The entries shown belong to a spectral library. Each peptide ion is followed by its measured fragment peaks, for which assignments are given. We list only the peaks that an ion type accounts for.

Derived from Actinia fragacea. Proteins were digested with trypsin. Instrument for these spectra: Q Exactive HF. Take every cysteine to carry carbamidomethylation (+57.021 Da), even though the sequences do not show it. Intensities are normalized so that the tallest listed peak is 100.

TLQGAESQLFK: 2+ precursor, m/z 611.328
101.071;45.2% "Imm-Q"
102.055;15.9% "Imm-E"
120.081;39.4% "Imm-F"
129.102;47.1% "y1-H2O"
130.086;20.8% "y1-NH3"
147.112;36.8% "y1"
187.144;100.0% "a2"
215.138;35.2% "b2"
257.124;6.3% "internal-QGA"
294.180;17.7% "y2"
299.171;18.8% "internal-LQG"
325.186;10.6% "b3-H2O"
370.207;7.9% "internal-LQGA"
407.264;10.2% "y3"
454.229;8.4% "b5-NH3"
495.254;26.3% "y9-H2O^2+"
535.323;6.7% "y4"
602.323;6.7% "precursor-H2O^2+"
622.355;16.8% "y5"
751.396;8.4% "y6"
822.430;8.8% "y7"
879.455;45.6% "y8"
989.499;6.8% "y9-H2O"
990.487;22.4% "y9-NH3"
1007.510;19.5% "y9"
Chance of being right: 0.99

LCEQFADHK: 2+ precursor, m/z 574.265
101.071;13.2% "Imm-Q"
102.055;17.2% "Imm-E"
110.071;59.7% "Imm-H"
120.081;7.6% "Imm-F"
129.102;67.4% "y1-H2O"
130.086;18.4% "y1-NH3"
133.043;16.7% "Imm-C(cam)"
147.112;41.7% "y1"
240.098;11.8% "internal-EQ-H2O"
246.126;44.4% "a2"
253.093;11.3% "internal-DH"
258.109;6.4% "internal-EQ"
262.085;16.3% "internal-CE-CO"
266.160;28.2% "y2-H2O"
274.121;64.3% "b2"
284.171;88.8% "y2"
290.080;23.0% "internal-CE"
399.198;18.7% "y3"
403.165;11.4% "b3"
418.139;16.9% "internal-CEQ"
452.225;12.3% "y4-H2O"
470.236;23.1% "y4"
508.715;9.9% "y8-H2O^2+"
517.720;73.3% "y8^2+"
531.224;5.5% "b4"
599.296;10.7% "y5-H2O"
617.301;43.0% "y5"
727.351;12.7% "y6-H2O"
728.339;17.7% "y6-NH3"
745.361;35.3% "y6"
856.391;37.4% "y7-H2O"
874.402;100.0% "y7"
1016.419;12.6% "y8-H2O"
1034.432;48.8% "y8"
Chance of being right: 0.99

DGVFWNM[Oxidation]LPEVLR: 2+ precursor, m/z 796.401
104.053;6.7% "Imm-M"
120.081;27.8% "Imm-F"
159.091;18.0% "Imm-W"
173.055;6.0% "b2"
175.118;15.8% "y1"
244.128;21.5% "a3"
272.123;70.7% "b3"
288.202;14.9% "y2"
387.270;8.7% "y3"
391.196;4.1% "a4"
419.191;10.5% "b4"
448.162;4.4% "internal-WNM[Oxidation]"
448.196;5.6% "internal-FWN"
485.258;5.5% "y8-H2O^2+"
516.311;4.1% "y4"
578.792;7.3% "y9-NH3^2+"
595.232;4.7% "internal-FWNM[Oxidation]"
596.338;4.1% "y5-NH3"
605.269;6.8% "b5"
613.364;100.0% "y5"
660.837;3.8% "y10^2+"
726.448;37.5% "y6"
809.484;15.4% "y7-CH4SO"
873.483;23.3% "y7"
923.527;50.7% "y8-CH4SO"
970.498;4.8% "y8-NH3"
987.526;68.8% "y8"
1109.607;36.6% "y9-CH4SO"
1173.604;35.1% "y9"
1240.590;7.7% "b11-CH4SO"
1241.599;8.3% "b11-CH4SO 13C"
1256.678;16.1% "y10-CH4SO"
1304.590;10.9% "b11"
1305.594;14.3% "b11 13C"
1320.670;15.3% "y10"
Chance of being right: 0.99